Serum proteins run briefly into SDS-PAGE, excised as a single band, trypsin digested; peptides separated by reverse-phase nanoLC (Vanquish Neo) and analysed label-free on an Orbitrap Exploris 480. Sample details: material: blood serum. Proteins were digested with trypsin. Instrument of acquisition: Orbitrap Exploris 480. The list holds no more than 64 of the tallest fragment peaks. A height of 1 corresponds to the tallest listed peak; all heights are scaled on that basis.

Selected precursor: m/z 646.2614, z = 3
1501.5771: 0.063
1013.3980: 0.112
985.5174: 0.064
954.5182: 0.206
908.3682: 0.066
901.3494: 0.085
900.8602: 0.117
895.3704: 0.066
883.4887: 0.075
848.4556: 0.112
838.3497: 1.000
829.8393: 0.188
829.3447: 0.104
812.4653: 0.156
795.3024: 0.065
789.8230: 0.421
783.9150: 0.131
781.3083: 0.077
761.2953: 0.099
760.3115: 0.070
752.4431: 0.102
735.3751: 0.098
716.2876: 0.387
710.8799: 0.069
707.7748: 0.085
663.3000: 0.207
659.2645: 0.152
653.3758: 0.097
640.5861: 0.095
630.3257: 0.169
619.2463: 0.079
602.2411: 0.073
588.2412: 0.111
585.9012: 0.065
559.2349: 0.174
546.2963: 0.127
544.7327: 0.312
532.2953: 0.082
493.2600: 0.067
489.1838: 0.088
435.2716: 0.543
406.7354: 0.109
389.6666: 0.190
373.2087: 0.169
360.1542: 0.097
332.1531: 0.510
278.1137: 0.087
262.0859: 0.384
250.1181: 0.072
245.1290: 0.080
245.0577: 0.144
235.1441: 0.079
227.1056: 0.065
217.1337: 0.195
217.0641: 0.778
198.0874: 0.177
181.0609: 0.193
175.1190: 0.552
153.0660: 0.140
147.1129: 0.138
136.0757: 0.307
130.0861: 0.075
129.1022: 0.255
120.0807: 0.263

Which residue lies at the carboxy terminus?
R, arginine.

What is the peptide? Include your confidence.
M[+15.9949]NPFNNDYFN[+0.9840]GRC[+57.0215]DR (high, 99%)

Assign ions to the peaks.
imm(F)	120.0807
imm(Y)	136.0757
y1	175.1190
b2-CH4SO	198.0874
internal PF-CO	217.1337
b2-NH3	245.0577
internal PF	245.1290
b2	262.0859
y5(2+)	332.1531
y6(2+)	389.6666
b4-NH3	489.1838
y8(2+)	544.7327
y13(3+)	559.2349
internal PFNND	588.2412
y9(2+)	602.2411
prec-NH3(3+)	640.5861
y10(2+)	659.2645
y5	663.3000
y11-NH3(2+)	707.7748
y11(2+)	716.2876
y6-H2O	760.3115
y6-NH3	761.2953
y12-NH3(2+)	781.3083
y12(2+)	789.8230
y13-H2O(2+)	829.3447
y13-NH3(2+)	829.8393
y13(2+)	838.3497
y14(2+)	895.3704
y7-NH3	908.3682